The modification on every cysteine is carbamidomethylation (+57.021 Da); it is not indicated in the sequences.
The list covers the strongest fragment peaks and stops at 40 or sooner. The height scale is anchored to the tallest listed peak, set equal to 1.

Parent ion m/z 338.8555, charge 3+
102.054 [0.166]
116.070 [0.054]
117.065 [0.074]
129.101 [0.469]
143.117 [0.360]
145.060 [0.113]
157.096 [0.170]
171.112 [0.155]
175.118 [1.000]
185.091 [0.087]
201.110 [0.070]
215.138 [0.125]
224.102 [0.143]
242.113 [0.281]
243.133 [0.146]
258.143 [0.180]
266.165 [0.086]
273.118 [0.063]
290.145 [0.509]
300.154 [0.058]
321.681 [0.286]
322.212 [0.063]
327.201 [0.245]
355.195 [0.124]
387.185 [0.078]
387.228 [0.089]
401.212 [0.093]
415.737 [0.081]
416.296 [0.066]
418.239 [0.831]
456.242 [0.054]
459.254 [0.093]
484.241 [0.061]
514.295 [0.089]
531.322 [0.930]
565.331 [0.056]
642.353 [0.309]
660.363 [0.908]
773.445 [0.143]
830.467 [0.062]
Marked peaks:
ion	m/z
y1 +R	175.118
y2 +D	290.145
y3 +K	418.239
y4 +L	531.322
y4^2	266.165
y5 +E	660.363
y6 +L	773.445
y6^2	387.228
y7 +G	830.467
y7^2	415.737
y8^2 +S	459.254
b2 +PS	185.091
b3 +G	242.113
b4 +L	355.195
b5 +E	484.241
y2-NH3	273.118
y3-NH3	401.212
y3-NH3^2	201.110
y4-NH3	514.295
y5-H2O	642.353
y5-H2O^2	321.681
b3-H2O	224.102
a2	157.096
a4	327.201
a5	456.242
SG-CO internal	117.065
GL-CO internal	143.117
SG internal	145.060
GL internal	171.112
LE-CO internal	215.138
LE internal	243.133
SGL internal	258.143
GLE internal	300.154
SGLE internal	387.185
immonium E	102.054
Candidate: PSGLELKDR (prob. 99%)
Mass error: -5.8 ppm; Intensity explained: 92%; Bond coverage: 8 of 8; Protein's organism: Flavobacterium johnsoniae; Stretches of unproven order: none

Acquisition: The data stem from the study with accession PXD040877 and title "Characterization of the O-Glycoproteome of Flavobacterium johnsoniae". The sample comes from Flavobacterium johnsoniae UW101. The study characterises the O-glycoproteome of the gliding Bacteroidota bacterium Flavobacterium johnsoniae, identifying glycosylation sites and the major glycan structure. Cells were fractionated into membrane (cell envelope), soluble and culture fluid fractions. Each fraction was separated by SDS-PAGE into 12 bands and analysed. The sample: strain: UW101; material: soluble fraction; extract: SDS-PAGE gel bands, trypsin digest. The protease here was trypsin. Run on Orbitrap Fusion Lumos.